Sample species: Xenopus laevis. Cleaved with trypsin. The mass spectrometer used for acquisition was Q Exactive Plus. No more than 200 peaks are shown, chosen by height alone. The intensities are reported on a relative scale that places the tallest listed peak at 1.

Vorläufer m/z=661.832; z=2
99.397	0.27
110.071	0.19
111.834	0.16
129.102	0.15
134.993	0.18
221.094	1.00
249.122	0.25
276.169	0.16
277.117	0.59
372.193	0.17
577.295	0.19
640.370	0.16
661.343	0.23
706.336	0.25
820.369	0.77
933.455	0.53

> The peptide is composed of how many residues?
Length: 11 residues.

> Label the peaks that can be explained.
276.169 [y2 +TR], 577.295 [y5 +ATE], 706.336 [y6 +E], 820.369 [y7 +N], 933.455 [y8 +L], 277.117 [b2 +EF], 372.193 [b3-H2O], 249.122 [a2]

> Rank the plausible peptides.
#1 EFLLNEATETR, 0.99

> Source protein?
Gamma-taxilin (XELAEV_18012705mg, A0A974DP98), residues 395 to 405; the same sequence is also encoded elsewhere (other genes: 3).

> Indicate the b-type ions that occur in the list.
b2.

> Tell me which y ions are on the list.
y2, y5, y6, y7 and y8.